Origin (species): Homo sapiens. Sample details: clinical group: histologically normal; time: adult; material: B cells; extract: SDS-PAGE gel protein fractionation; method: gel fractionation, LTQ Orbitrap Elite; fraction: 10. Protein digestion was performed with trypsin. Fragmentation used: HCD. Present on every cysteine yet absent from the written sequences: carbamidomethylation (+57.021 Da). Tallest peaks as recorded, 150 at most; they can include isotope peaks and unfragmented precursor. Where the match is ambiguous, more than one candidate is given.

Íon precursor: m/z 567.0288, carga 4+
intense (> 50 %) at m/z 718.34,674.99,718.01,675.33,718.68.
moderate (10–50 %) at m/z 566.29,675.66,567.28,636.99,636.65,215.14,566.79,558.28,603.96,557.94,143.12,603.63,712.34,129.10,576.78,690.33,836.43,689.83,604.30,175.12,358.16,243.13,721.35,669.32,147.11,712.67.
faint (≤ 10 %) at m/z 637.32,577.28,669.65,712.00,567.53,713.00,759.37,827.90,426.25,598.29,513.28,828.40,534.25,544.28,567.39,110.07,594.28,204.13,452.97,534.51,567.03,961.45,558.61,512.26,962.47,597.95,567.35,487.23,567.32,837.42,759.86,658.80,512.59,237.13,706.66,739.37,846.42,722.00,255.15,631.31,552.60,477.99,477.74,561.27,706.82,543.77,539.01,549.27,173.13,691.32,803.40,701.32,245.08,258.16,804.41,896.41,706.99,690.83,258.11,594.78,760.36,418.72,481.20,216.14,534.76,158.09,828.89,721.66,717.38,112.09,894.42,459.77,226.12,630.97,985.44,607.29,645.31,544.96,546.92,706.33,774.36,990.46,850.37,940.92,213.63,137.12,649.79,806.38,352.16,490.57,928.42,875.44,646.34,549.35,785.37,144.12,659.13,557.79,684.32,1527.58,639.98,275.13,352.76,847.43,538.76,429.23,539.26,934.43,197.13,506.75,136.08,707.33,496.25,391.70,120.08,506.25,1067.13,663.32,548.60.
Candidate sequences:
  LEDVHHRPECRPPESPGPR - secure, 99%
Modified residues: only the fixed ones; Formula: C95H149N33O30S; Calculated mass: 2264.0869 Da; Precursor mass error: -0.3 ppm; Cleavages seen: 13 of 18; From protein: FYVE, RhoGEF and PH domain-containing protein 2 (FGD2, Q7Z6J4); Position in protein: 34-52; Stretches of unproven order: P8-E9, C10-R11, P13-E14, P16-P18
Matched peaks:
175.12	y1
426.25	y4
213.63	y4(2+)
513.28	y5
739.37	y7
836.43	y8
418.72	y8(2+)
576.78	y10(2+)
689.83	y12(2+)
512.26	y13(3+)
557.94	y14(3+)
603.63	y15(3+)
636.65	y16(3+)
477.74	y16(4+)
674.99	y17(3+)
718.01	y18(3+)
538.76	y18(4+)
243.13	b2
358.16	b3
158.09	y1-NH3
255.15	y2-NH3
496.25	y5-NH3
759.37	y13-NH3(2+)
827.90	y14-NH3(2+)
706.82	b11-NH3(2+)
215.14	a2
567.03	p(4+)
237.13	internal VH
245.08	internal ED
275.13	internal HH
352.16	internal DVH
481.20	internal EDVH
110.07	imm(H)
112.09	imm(R-NH3)
216.14	a2+i
477.99	y16(4+)+i
512.59	y13(3+)+i
539.01	y18(4+)+i
539.26	y18(4+)+2i
558.28	y14(3+)+i
558.61	y14(3+)+2i
577.28	y10(2+)+i
603.96	y15(3+)+i
604.30	y15(3+)+2i
636.99	y16(3+)+i
637.32	y16(3+)+2i
675.33	y17(3+)+i
675.66	y17(3+)+2i
690.33	y12(2+)+i
690.83	y12(2+)+2i
707.33	b11-NH3(2+)+i
718.34	y18(3+)+i
718.68	y18(3+)+2i
828.40	y14-NH3(2+)+i
828.89	y14-NH3(2+)+2i